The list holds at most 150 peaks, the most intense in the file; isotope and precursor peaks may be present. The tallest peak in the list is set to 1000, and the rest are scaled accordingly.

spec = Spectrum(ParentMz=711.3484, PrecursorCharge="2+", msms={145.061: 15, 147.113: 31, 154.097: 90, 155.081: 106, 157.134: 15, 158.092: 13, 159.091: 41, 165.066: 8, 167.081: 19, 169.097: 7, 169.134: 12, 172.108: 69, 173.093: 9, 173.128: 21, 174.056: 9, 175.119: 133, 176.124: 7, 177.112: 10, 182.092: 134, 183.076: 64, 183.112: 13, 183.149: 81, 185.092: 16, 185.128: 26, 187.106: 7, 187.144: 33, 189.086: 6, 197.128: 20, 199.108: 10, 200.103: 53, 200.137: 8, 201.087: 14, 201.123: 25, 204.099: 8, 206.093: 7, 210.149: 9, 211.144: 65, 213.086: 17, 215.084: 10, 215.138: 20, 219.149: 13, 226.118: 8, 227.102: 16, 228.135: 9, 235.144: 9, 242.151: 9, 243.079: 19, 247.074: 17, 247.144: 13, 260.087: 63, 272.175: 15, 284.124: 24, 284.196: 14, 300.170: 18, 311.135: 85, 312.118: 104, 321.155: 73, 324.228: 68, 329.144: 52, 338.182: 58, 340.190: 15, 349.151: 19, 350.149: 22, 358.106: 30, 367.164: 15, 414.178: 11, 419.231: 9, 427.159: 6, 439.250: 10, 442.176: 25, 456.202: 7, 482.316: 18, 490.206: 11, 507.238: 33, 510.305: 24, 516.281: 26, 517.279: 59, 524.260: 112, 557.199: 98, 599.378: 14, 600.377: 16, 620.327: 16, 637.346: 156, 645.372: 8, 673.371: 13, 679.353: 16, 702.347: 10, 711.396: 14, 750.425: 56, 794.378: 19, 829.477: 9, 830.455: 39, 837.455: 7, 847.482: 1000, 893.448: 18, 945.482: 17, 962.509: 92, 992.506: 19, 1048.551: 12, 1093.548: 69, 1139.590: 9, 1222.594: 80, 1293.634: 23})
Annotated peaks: 175.119 is y1 +R, 338.182 is y2 +Y, 524.260 is y3 +W, 637.346 is y4 +L, 750.425 is y5 +I, 847.482 is y6 +P, 962.509 is y7 +D, 1093.548 is y8 +M, 1222.594 is y9 +E, 1293.634 is y10 +A, 200.103 is b2 +QA, 329.144 is b3 +E, 158.092 is y1-NH3, 321.155 is y2-NH3, 507.238 is y3-NH3, 830.455 is y6-NH3, 945.482 is y7-NH3, 182.092 is b2-H2O, 183.076 is b2-NH3, 311.135 is b3-H2O, 312.118 is b3-NH3, 442.176 is b4-H2O, 557.199 is b5-H2O, 172.108 is a2, 702.347 is prec-H2O^2+, 173.093 is internal AE-CO, 183.149 is internal PI-CO, 185.092 is internal DP-CO, 201.087 is internal AE, 211.144 is internal PI, 213.086 is internal DP, 247.074 is internal MD, 272.175 is internal LW-CO, 300.170 is internal LW, 324.228 is internal PIL, 350.149 is internal WY, 510.305 is internal PILW, 673.371 is internal PILWY, 159.091 is imm W, 176.124 is y1 iso1
Candidate: QAEMDPILWYR - 0.99
Modifications: none
Explained intensity: 73%
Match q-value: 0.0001
Species: Homo sapiens
Observed mass: 1420.682 Da
Residues whose order the peaks leave open: none

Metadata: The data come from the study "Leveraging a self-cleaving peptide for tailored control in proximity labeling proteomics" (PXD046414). The sample is from Homo sapiens. Recorded for this sample: material: cells; extract: streptavidin pull-down of biotinylated proteins. enzyme=trypsin. Mass spectrometer used: Q Exactive HF. The peak lists were processed by MaxQuant, which moves fragments of known charge to their 1+ m/z.